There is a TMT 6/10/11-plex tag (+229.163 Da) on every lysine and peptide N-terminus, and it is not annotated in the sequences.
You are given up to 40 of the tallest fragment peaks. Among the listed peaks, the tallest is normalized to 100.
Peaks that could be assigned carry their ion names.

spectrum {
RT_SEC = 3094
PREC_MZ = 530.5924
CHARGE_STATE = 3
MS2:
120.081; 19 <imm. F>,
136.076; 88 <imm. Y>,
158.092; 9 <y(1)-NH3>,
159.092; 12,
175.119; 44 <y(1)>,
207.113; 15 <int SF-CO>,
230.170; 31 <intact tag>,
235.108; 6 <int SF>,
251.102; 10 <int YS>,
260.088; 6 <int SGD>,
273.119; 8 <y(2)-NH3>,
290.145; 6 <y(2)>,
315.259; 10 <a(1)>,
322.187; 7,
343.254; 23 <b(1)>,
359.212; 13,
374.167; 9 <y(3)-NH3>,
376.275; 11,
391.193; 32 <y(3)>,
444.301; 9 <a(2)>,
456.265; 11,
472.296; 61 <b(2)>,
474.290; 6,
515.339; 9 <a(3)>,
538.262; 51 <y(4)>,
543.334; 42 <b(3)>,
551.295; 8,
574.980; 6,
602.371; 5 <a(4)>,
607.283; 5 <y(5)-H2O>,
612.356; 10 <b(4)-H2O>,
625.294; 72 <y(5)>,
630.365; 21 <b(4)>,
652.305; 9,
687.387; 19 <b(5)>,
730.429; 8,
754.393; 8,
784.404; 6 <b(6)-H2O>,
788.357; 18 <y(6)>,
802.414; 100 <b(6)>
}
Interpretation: LEASGDYSFTDR
Probability: 99%
Modifications: only the fixed ones; Chemical formula: C66[13C]4H105N16[15N]O25; Monoisotopic mass: 1588.7572 Da; Intensity explained: 88%; Backbone bonds with an ion: 11 of 11; Observed mass: 1588.755 Da

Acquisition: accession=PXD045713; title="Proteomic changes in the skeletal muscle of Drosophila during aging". Organism(s): Drosophila melanogaster. Recorded for this sample: run type: fraction series; strain: w1118; material: thorax (skeletal muscle), male; mixed conditions: age 1 week and 8 weeks; fraction: 8. Proteins were cut into peptides with trypsin. Note that the data were acquired on Orbitrap Fusion with HCD fragmentation.